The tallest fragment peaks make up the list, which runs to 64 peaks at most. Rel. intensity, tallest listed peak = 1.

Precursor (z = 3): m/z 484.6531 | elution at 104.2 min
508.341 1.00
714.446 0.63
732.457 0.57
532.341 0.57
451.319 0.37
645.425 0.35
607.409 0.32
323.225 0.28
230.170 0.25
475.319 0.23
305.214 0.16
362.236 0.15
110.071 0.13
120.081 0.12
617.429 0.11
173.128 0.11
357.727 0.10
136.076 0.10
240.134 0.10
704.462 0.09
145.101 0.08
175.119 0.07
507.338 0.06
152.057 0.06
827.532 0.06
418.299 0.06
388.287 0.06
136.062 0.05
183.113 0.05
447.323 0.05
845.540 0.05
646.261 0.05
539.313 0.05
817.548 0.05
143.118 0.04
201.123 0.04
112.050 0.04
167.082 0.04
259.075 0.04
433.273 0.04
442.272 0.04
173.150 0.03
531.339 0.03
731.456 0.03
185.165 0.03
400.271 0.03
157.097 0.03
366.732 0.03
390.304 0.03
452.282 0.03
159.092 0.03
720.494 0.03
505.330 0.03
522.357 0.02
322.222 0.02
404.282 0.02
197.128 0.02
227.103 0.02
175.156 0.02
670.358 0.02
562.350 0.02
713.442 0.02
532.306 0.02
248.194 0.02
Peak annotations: 157.097: internal-VG, 173.128: internal-LS-CO, 183.113: internal-LS-H2O, 201.123: internal-LS, 305.214: tag ion, 362.236: b1, 447.323: a2, 451.319: y1, 475.319: b2, 508.341: y2, 532.341: b3, 607.409: y3, 617.429: a4, 645.425: b4, 704.462: a5, 714.446: b5-H2O, 720.494: y4, 732.457: b5, 817.548: a6, 827.532: b6-H2O, 845.540: b6
What it could be:
1) [TMTpro]-GLGLSIVGK[TMTpro] (0.99)
Mods: a TMTpro tag on the N-terminus and a TMTpro tag on K9 | Molecular formula: C54[13C]14H120N12[15N]4O17 | Monoisotopic mass: 1450.9368 Da | Mass error: +0.4 ppm | Share of listed intensity explained: 68% | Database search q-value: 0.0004 | Neutral mass: 1450.937 Da | Order not fixed by the main ion series: none

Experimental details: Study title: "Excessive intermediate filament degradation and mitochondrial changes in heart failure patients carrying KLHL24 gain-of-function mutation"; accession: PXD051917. Origin (species): Homo sapiens. Peptides were produced with trypsin as the protease. Acquisition: HCD on Orbitrap Exploris 480.